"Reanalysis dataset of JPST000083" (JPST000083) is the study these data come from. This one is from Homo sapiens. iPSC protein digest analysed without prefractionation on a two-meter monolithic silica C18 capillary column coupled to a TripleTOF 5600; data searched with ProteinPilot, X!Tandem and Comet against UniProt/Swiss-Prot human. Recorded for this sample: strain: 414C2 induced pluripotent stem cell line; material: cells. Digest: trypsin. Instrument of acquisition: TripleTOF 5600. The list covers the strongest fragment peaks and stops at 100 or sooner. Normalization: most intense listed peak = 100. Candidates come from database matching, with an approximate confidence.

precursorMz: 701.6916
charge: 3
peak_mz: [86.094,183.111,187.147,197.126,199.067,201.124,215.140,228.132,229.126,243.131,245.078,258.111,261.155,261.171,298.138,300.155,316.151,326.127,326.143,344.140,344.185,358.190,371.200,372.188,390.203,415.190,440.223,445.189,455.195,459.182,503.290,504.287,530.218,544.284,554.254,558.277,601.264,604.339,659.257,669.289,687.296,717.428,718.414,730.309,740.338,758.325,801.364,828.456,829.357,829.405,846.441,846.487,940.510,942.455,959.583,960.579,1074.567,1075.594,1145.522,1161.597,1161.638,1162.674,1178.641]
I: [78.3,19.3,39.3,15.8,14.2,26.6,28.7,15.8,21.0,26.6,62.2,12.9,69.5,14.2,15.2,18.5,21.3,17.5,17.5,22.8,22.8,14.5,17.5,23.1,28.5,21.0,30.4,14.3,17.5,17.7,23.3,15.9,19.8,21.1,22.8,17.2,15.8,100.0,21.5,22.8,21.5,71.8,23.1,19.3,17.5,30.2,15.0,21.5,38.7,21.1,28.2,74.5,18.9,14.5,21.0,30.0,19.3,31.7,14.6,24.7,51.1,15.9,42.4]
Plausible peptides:
  EVDEVDAALSDLEITLEGGK, probability 0.98
Mods: none | Theoretical neutral mass: 2102.0267 Da | Explained intensity: 54% | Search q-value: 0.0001 | Protein's organism: Homo sapiens
Ions assigned:
- 604.339: y6
- 86.094: L/I immonium
- 717.428: y7
- 261.155: y3
- 245.078: internal DE
- 187.147: internal IT-CO
- 829.357: b8
- 758.325: b7
- 215.140: internal IT
- 390.203: y4
- 846.441: y8
- 201.124: a2
- 1161.597: y11
- 503.290: y5
- 372.188: y4-H2O
- 669.289: b6-H2O
- 344.140: b3
- 344.185: internal EIT
- 554.254: b5-H2O
- 687.296: b6
- 828.456: y8-H2O
- 316.151: a3
- 1074.567: y10
- 300.155: internal LEG
- 326.143: b3-H2O
- 801.364: a8
- 942.455: b9
- 258.111: internal DAA